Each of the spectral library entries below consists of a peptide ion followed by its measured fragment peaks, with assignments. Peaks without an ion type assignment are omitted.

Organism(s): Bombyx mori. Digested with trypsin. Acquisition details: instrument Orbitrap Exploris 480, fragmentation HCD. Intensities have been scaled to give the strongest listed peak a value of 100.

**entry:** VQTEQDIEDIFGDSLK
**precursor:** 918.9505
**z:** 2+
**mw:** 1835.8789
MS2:
211.109=39.9 b2-NH3
228.135=100.0 b2
329.182=23.1 b3
347.229=25.7 y3
666.350=54.0 y6
779.434=28.6 y7
894.451=28.9 y8
1023.501=51.6 y9
1136.588=33.3 y10
1251.618=43.6 y11
1379.679=20.1 y12
1508.728=18.5 y13
1609.745=36.4 y14
Confidence: near certain

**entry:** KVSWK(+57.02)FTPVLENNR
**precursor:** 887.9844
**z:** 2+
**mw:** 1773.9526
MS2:
159.092=5.5 imm. W
175.119=11.0 y1
200.176=3.9 a2
210.161=3.4 b2-H2O
211.144=3.4 b2-NH3
228.171=3.9 b2
246.124=6.4 SW-CO internal
274.119=4.7 SW internal
315.204=5.8 b3
372.205=4.2 WK(+57.02) internal
386.177=2.8 y3-NH3
403.206=13.9 y3
459.236=4.3 SWK(+57.02) internal
473.288=10.4 a4
501.284=6.9 b4
532.249=8.1 y4
606.304=5.5 SWK(+57.02)F internal
637.849=10.0 y10^2
645.334=9.5 y5
669.376=2.7 b5-NH3
686.401=16.1 b5
730.892=3.7 y11^2
765.403=2.9 y12-H2O^2
774.404=18.7 y12^2
805.476=3.2 a6
823.938=7.2 y13^2
833.470=9.5 b6
841.454=82.0 y7
878.982=8.1 precursor-H2O^2
879.477=13.7 precursor-NH3^2
916.504=3.6 b7-H2O
925.478=3.3 y8-NH3
934.514=9.4 b7
942.502=52.7 y8
1071.563=3.0 y9-H2O
1072.547=3.8 y9-NH3
1089.571=100.0 y9
1130.642=2.8 b9
1274.687=39.3 y10
1460.768=15.1 y11
1547.798=17.9 y12
Confidence: very likely